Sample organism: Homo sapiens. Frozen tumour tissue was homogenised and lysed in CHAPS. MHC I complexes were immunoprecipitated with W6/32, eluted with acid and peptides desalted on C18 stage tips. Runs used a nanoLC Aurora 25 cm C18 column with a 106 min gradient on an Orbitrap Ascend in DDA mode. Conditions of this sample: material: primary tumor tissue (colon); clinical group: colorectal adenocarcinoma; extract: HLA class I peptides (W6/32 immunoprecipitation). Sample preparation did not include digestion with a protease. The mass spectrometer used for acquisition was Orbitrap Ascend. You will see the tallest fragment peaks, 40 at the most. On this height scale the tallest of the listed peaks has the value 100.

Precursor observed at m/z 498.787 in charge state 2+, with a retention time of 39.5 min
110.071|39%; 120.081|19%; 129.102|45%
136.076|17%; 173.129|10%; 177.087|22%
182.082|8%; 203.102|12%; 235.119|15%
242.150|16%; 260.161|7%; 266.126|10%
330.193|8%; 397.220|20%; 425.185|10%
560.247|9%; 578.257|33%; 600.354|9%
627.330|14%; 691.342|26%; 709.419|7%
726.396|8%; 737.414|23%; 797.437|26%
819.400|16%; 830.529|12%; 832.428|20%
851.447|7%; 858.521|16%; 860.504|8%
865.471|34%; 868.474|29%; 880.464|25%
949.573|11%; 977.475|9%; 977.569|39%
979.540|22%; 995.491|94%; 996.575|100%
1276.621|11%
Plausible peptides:
1) KAAVMVHQL, probability 99%
Molecular formula: C44H77N13O11S | Calculated monoisotopic mass: 995.5586 Da | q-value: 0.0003 | Source protein: Catenin beta-1 (CTNNB1, P35222) | Position in protein: 170-178 | Organism: Homo sapiens | Observed mass: 995.559 Da | Stretches of unproven order: M5-V6
What each peak is:
110.071  imm(H)
242.150  y2-18
260.161  y2
397.220  y3
600.354  b6
627.330  y5
709.419  a7
726.396  y6
737.414  b7
797.437  y7
851.447  y8-17
865.471  b8
868.474  y8